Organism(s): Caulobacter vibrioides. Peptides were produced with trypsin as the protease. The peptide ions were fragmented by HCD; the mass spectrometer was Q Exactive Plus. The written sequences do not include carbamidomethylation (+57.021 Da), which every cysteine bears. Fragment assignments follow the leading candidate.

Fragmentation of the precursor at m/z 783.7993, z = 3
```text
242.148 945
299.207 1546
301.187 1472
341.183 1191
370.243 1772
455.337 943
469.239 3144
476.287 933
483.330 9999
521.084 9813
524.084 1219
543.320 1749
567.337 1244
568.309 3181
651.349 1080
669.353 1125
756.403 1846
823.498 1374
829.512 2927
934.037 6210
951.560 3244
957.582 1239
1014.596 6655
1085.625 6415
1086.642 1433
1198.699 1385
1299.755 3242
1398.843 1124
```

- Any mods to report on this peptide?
  No, none to report.

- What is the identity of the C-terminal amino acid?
  Lysine, symbol K.

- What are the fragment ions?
  242.148 (int AVA), 299.207 (b3), 301.187 (y3), 341.183 (int PSGV), 370.243 (b4), 455.337 (a5), 469.239 (int PSGVQ), 476.287 (b10^2), 483.330 (b5), 543.320 (y11^2), 567.337 (b12-H2O^2), 568.309 (int PSGVQV), 823.498 (b9), 829.512 (y8), 934.037 (y19^2), 951.560 (b10), 957.582 (y9), 1014.596 (y10), 1085.625 (y11), 1198.699 (y12), 1299.755 (y13), 1398.843 (y14)

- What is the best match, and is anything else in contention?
  KAVAIPSGVQVTLAGQTVTVKGPK, 99%

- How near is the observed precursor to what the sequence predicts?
  Since the calculated m/z is 783.8003, the error works out to -1.3 ppm.